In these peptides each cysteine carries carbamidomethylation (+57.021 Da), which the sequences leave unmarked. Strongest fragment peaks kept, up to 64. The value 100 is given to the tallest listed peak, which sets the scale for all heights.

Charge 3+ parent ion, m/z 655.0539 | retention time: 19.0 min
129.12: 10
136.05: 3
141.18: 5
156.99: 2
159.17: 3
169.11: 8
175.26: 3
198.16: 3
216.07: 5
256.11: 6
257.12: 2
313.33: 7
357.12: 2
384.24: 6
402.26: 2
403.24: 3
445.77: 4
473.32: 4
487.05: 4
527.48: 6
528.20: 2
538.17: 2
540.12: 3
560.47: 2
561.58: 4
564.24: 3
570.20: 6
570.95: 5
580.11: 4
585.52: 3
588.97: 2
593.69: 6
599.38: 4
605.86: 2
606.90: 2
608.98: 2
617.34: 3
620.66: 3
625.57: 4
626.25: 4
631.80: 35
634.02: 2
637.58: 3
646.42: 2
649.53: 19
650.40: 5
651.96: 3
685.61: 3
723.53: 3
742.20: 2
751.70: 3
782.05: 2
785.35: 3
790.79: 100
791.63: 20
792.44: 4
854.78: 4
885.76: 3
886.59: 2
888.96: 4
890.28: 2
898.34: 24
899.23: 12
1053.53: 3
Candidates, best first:
1. APSKPLTVKRPVEQGTVR (99%)
Mods: none
Molecular formula: C86H151N27O25
Intensity explained: 50%
Bonds covered: 8 of 17
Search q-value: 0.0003
From protein: Translation initiation factor IF-2 (infB, A0A2N9AQR3)
Organism: Methylorubrum extorquens
Stretches of unproven order: S3-K4, T7-V8, K9-E13, Q14-V17
Fragment ions:
141.18	a(2)
169.11	b(2)
175.26	y(1)
384.24	b(4)
560.47	y(5)
585.52	y(10)²⁺
631.80	y(17)³⁺
649.53	prec-H2O³⁺
685.61	y(12)²⁺
742.20	y(13)²⁺
790.79	y(14)²⁺
898.34	y(16)²⁺

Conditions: Species of origin: Methylorubrum extorquens PA1. Experimental condition: strain: PA1; material: bacterial cells. Cleaved with trypsin. The spectra come from Orbitrap Fusion, and fragmentation was by HCD. Fragments were measured at unit resolution, so match them within 0.5 m/z.